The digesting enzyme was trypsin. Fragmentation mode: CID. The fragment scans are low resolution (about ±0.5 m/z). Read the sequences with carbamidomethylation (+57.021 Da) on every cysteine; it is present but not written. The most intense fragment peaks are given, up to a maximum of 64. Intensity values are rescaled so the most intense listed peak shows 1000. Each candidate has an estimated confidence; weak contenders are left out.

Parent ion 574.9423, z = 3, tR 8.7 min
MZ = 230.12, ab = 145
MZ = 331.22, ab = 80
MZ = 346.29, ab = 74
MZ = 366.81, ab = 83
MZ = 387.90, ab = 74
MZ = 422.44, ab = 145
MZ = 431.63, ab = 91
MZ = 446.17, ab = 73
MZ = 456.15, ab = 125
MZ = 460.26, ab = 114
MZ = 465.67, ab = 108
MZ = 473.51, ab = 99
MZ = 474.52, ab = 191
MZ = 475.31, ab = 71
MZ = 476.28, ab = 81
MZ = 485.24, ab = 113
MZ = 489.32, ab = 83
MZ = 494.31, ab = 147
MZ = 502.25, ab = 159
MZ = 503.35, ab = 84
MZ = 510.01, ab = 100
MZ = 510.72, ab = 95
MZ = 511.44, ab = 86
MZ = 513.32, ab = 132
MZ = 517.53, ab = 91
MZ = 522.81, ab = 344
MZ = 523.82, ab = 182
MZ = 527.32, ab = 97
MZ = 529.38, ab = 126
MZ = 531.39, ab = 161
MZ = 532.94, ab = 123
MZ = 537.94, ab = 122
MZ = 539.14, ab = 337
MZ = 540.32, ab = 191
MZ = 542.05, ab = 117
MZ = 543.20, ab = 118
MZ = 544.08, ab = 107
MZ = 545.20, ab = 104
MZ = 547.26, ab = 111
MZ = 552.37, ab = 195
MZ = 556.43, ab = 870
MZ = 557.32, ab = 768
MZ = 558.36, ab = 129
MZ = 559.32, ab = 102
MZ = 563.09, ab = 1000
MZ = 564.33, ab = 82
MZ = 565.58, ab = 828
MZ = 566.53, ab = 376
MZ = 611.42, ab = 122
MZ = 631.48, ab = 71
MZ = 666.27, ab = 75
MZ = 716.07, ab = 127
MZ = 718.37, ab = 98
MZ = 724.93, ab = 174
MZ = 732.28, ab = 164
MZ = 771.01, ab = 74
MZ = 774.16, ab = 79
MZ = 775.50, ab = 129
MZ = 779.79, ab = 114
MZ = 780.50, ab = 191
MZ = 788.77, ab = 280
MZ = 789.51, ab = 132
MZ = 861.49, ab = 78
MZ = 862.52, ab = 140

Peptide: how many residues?
It has 16 residues.

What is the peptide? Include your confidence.
GTSKQTEESGSEQVQK
Match probability: 99%

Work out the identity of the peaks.
a4 346.29
b7++ 366.81
y8++ or b8++ 431.63
b5-NH3 or y4-NH3 485.24
y4 or b5 502.25
b12++ or y11++ 611.42
y5 631.48
y6 718.37
b14++ 724.93
b7 732.28
y7 775.50
b15++ 788.77
b8 861.49
y8 862.52

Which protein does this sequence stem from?
Uncharacterized protein YqbD (yqbD, P45920), residues 300 to 315.

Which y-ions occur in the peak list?
y5, y6, y7 and y8.

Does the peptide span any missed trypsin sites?
1 missed, following K4.